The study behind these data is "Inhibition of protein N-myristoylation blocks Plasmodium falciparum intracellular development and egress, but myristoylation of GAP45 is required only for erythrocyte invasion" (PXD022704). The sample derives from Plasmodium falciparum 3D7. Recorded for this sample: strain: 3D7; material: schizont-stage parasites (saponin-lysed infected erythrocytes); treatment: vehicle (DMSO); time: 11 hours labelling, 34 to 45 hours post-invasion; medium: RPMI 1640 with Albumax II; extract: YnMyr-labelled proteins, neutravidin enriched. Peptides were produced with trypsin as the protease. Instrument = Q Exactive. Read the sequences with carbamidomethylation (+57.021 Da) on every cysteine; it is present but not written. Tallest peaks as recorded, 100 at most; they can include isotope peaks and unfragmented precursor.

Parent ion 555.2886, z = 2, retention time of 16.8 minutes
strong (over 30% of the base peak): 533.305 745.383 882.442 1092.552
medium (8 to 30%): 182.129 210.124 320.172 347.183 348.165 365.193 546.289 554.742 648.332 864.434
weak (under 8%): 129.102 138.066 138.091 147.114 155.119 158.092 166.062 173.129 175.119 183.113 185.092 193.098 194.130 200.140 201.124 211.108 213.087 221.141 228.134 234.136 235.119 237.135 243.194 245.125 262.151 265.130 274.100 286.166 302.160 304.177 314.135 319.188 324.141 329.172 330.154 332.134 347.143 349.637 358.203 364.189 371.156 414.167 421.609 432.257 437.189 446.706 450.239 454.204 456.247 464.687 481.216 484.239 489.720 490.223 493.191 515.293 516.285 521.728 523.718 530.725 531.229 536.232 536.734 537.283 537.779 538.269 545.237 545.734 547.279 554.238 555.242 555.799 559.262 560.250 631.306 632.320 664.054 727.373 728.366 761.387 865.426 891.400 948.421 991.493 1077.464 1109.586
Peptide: QVHPDTGISR [99%]
Molecular formula: C46H76N16O16
Error: +0.1 ppm
Matched intensity: 67%
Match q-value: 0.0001
Organism: Plasmodium falciparum
Observed mass: 1108.563 Da
Residues the ladder does not order: Q1-V2, G7-I8
Assignments: 175.119 (y1); 262.151 (y2); 432.257 (y4); 533.305 (y5); 648.332 (y6); 745.383 (y7); 882.442 (y8); 228.134 (b2); 365.193 (b3); 158.092 (y1-NH3); 245.125 (y2-NH3); 515.293 (y5-H2O); 631.306 (y6-NH3); 727.373 (y7-H2O); 364.189 (y7-H2O++); 864.434 (y8-H2O); 210.124 (b2-H2O); 211.108 (b2-NH3); 347.183 (b3-H2O); 348.165 (b3-NH3); 559.262 (b5-H2O); 560.250 (b5-NH3); 200.140 (a2); 546.289 (p-H2O++); 173.129 (internal-IS-CO); 183.113 (internal-IS-H2O); 185.092 (internal-PD-CO); 201.124 (internal-IS); 213.087 (internal-PD); 235.119 (internal-HP); 237.135 (internal-VH); 314.135 (internal-PDT); 371.156 (internal-PDTG); 484.239 (internal-PDTGI)